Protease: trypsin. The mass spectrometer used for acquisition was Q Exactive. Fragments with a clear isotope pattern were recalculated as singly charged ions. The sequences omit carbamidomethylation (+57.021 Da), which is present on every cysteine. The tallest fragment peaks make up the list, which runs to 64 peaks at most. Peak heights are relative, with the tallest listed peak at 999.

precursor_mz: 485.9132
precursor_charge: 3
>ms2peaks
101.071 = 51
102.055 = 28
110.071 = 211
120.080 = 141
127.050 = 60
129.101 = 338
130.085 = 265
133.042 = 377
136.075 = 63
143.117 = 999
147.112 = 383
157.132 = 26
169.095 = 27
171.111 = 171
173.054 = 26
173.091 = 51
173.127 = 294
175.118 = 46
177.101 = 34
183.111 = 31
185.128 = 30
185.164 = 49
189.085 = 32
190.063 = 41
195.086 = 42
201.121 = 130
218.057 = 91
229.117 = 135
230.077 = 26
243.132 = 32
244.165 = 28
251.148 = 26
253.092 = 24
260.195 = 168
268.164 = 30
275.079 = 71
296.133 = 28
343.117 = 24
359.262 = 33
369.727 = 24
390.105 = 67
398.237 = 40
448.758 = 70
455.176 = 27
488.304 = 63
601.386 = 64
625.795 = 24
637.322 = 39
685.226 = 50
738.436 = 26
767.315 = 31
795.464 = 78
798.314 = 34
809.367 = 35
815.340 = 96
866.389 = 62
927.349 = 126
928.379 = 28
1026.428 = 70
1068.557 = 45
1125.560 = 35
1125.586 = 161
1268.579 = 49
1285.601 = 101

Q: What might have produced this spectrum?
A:
1) AVCGGDTGHIEVIK	99%

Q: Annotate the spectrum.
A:
102.055: imm(E)
110.071: imm(H)
129.101: y1-H2O
130.085: y1-NH3
133.042: imm(C(cam))
143.117: a2
147.112: y1
171.111: b2
173.054: int(GD)
190.063: int(CG-CO)
195.086: int(GH)
201.121: int(EV-CO)
218.057: int(CG)
229.117: int(EV)
230.077: int(GGD)
243.132: int(IE)
251.148: int(HI)
260.195: y2
275.079: int(CGG)
296.133: int(TGH)
359.262: y3
369.727: y6++
390.105: int(CGGD)
398.237: y7++
448.758: y8++
488.304: y4
601.386: y5
738.436: y6
795.464: y7
1068.557: y10
1125.586: y11
1268.579: y12-NH3
1285.601: y12

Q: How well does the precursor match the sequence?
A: m/z (calc) = 485.9135; error = -0.7 ppm.